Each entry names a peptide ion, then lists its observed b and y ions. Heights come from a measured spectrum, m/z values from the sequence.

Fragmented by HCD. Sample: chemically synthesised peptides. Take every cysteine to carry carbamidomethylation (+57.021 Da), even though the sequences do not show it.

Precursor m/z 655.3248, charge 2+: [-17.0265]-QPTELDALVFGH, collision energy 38
<pre>
    156.08 <100> [y1]
    209.09 <36> [b2]
    213.10 <88> [y2]
    310.14 <33> [b3]
    360.17 <88> [y3]
    439.18 <31> [b4]
    459.24 <30> [y4]
    552.27 <8> [b5]
    572.32 <10> [y5]
    643.36 <11> [y6]
    667.29 <10> [b6]
    738.33 <2> [b7]
    758.38 <14> [y7]
    871.47 <5> [y8]
    1000.51 <1> [y9]
</pre>

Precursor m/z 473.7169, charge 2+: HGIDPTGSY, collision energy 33
<pre>
    182.08 <100> [y1]
    195.09 <17> [b2]
    260.63 <1> [b5(2+)]
    269.11 <30> [y2]
    308.17 <16> [b3]
    311.15 <3> [b6(2+)]
    326.13 <2> [y3]
    423.20 <97> [b4]
    520.25 <9> [b5]
    524.24 <2> [y5]
    621.30 <16> [b6]
    678.32 <31> [b7]
    765.35 <23> [b8]
</pre>

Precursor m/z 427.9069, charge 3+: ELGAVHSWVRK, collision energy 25
<pre>
    243.13 <1> [b2]
    338.20 <1> [y5(2+)]
    402.28 <2> [y3]
    406.73 <13> [y6(2+)]
    456.26 <20> [y7(2+)]
    491.78 <8> [y8(2+)]
    520.29 <100> [y9(2+)]
    576.84 <3> [y10(2+)]
    588.36 <2> [y4]
    675.39 <7> [y5]
    812.45 <2> [y6]
</pre>

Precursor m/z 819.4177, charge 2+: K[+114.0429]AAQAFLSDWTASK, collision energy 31
<pre>
    147.11 <21> [y1]
    234.14 <40> [y2]
    305.18 <39> [y3]
    314.18 <79> [b2]
    385.22 <96> [b3]
    406.23 <44> [y4]
    513.28 <38> [b4]
    584.32 <38> [b5]
    592.31 <69> [y5]
    707.34 <29> [y6]
    731.38 <24> [b6]
    794.37 <83> [y7]
    844.47 <23> [b7]
    907.45 <72> [y8]
    1046.53 <12> [b9]
    1054.52 <86> [y9]
    1125.56 <99> [y10]
    1232.61 <4> [b10]
    1253.62 <37> [y11]
    1324.65 <100> [y12]
    1333.65 <4> [b11]
    1395.69 <25> [y13]
    1404.69 <4> [b12]
</pre>

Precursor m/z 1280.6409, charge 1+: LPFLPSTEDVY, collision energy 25
<pre>
    211.14 <2> [b2]
    358.21 <17> [b3]
    471.30 <13> [b4]
    568.35 <4> [b5]
    655.38 <7> [b6]
    756.43 <6> [b7]
    810.35 <100> [y7]
    885.47 <13> [b8]
    923.44 <20> [y8]
    1000.50 <26> [b9]
    1070.50 <3> [y9]
    1099.57 <46> [b10]
    1167.56 <9> [y10]
</pre>

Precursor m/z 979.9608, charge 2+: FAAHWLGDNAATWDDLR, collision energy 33
<pre>
    175.12 <15> [y1]
    219.11 <7> [b2]
    288.20 <78> [y2]
    290.15 <3> [b3]
    403.23 <25> [y3]
    427.21 <62> [b4]
    518.26 <6> [y4]
    542.25 <4> [b10(2+)]
    613.29 <52> [b5]
    704.34 <9> [y5]
    726.37 <30> [b6]
    766.86 <3> [y13(2+)]
    783.39 <3> [b7]
    805.38 <10> [y6]
    835.39 <27> [y14(2+)]
    870.91 <4> [y15(2+)]
    876.42 <14> [y7]
    898.42 <8> [b8]
    906.43 <2> [y16(2+)]
    947.46 <9> [y8]
    1012.46 <4> [b9]
    1061.50 <39> [y9]
    1083.50 <3> [b10]
    1154.54 <8> [b11]
    1176.53 <13> [y10]
    1233.55 <100> [y11]
    1346.63 <84> [y12]
    1532.71 <48> [y13]
</pre>

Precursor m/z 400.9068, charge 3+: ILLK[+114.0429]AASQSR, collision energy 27
<pre>
    175.12 <4> [y1]
    227.18 <31> [b2]
    239.12 <2> [y4(2+)]
    262.15 <11> [y2]
    291.70 <1> [b4(2+)]
    340.26 <2> [b3]
    390.21 <14> [y3]
    431.23 <39> [y7(2+)]
    477.24 <56> [y4]
    487.77 <53> [y8(2+)]
    544.31 <11> [y9(2+)]
    548.28 <49> [y5]
    619.32 <100> [y6]
    653.43 <2> [b5]
    861.45 <15> [y7]
</pre>

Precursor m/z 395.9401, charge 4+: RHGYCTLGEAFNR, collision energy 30
<pre>
    175.12 <37> [y1]
    218.62 <5> [y3(2+)]
    257.63 <24> [b4(2+)]
    289.16 <69> [y2]
    294.17 <5> [b2]
    337.65 <40> [b5(2+)]
    351.19 <12> [b3]
    388.17 <37> [b6(2+)]
    436.23 <100> [y3]
    473.22 <20> [b8(2+)]
    507.27 <84> [y4]
    514.25 <44> [b4]
    537.74 <3> [b9(2+)]
    636.31 <15> [y5]
    674.28 <20> [b5]
    693.33 <43> [y6]
    775.33 <36> [b6]
    945.44 <17> [b8]
</pre>

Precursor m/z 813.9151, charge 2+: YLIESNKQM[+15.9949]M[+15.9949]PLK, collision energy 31
<pre>
    147.11 <16> [y1]
    277.15 <100> [b2]
    357.25 <34> [y3]
    390.24 <19> [b3]
    504.29 <4> [y4]
    519.28 <10> [b4]
    554.78 <11> [y9(2+)]
    619.30 <21> [y10(2+)]
    651.32 <4> [y5]
    675.84 <49> [y11(2+)]
    732.38 <16> [y12(2+)]
    907.47 <10> [y7]
    976.51 <5> [b8]
    1021.52 <10> [y8]
    1108.55 <26> [y9]
    1237.59 <26> [y10]
    1270.58 <9> [b10]
    1350.68 <14> [y11]
</pre>

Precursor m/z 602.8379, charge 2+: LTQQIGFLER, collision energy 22
<pre>
    175.12 <5> [y1]
    215.14 <13> [b2]
    304.16 <9> [y2]
    343.20 <6> [b3]
    367.71 <1> [y6(2+)]
    417.25 <15> [y3]
    471.26 <27> [b4]
    495.77 <53> [y8(2+)]
    546.30 <23> [y9(2+)]
    564.31 <13> [y4]
    584.34 <32> [b5]
    621.34 <100> [y5]
    641.36 <4> [b6]
    734.42 <38> [y6]
    788.43 <4> [b7]
    862.48 <39> [y7]
    901.51 <3> [b8]
    990.54 <20> [y8]
    1030.56 <2> [b9]
    1091.58 <3> [y9]
</pre>

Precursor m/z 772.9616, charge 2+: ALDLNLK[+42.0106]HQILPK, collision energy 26
<pre>
    147.11 <4> [y1]
    185.13 <4> [b2]
    244.17 <100> [y2]
    300.16 <20> [b3]
    357.25 <22> [y3]
    413.24 <4> [b4]
    470.33 <5> [y4]
    527.28 <7> [b5]
    538.30 <9> [b9(2+)]
    566.85 <7> [y9(2+)]
    594.84 <9> [b10(2+)]
    598.39 <9> [y5]
    623.39 <25> [y10(2+)]
    640.37 <7> [b6]
    651.38 <3> [b11(2+)]
    680.90 <28> [y11(2+)]
    735.45 <22> [y6]
    737.44 <6> [y12(2+)]
    810.47 <5> [b7]
    905.56 <19> [y7]
    947.53 <8> [b8]
    1018.64 <13> [y8]
    1075.59 <13> [b9]
    1132.68 <15> [y9]
    1188.67 <30> [b10]
    1245.77 <3> [y10]
    1301.76 <85> [b11]
    1360.79 <6> [y11]
</pre>